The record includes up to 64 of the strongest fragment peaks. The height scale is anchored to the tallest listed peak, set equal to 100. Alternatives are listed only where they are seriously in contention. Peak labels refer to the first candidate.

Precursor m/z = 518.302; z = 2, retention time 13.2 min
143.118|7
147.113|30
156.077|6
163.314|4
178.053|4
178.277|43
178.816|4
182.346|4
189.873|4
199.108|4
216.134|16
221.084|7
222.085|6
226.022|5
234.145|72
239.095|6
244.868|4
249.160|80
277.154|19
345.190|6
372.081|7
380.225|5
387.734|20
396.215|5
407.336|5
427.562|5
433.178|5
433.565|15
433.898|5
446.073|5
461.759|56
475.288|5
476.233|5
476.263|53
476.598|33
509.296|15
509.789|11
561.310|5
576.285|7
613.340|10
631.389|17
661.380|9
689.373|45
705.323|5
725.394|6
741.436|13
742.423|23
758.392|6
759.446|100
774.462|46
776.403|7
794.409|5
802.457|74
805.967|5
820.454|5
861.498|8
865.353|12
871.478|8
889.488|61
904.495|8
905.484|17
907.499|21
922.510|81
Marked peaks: 147.113: y1, 234.145: y2, 475.288: y4, 631.389: y5, 759.446: y6, 380.225: y6 2+, 922.510: y7, 461.759: y7 2+, 277.154: b2, 561.310: b4, 689.373: b5, 345.190: b5 2+, 802.457: b6, 889.488: b7, 216.134: y2-H2O, 741.436: y6-H2O, 742.423: y6-NH3, 904.495: y7-H2O, 905.484: y7-NH3, 871.478: b7-H2O, 249.160: a2, 661.380: a5, 774.462: a6, 861.498: a7, 509.296: prec-H2O 2+, 509.789: prec-NH3 2+, 576.285: internal-YQRQ
Rank 1: IYQRQISK
Match probability: 0.99
PTMs: none | Elemental formula: C46H78N14O13 | Calculated monoisotopic mass: 1034.5873 Da | Matched intensity: 70% | Bonds covered: 7 of 7 | Residues whose order the peaks leave open: none

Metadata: Species in the dataset: Homo sapiens and Mus musculus. The sample: genotype: JMJD5 wild type. The enzyme used for digestion was trypsin. Instrument: Orbitrap Fusion Lumos (fragmentation by HCD).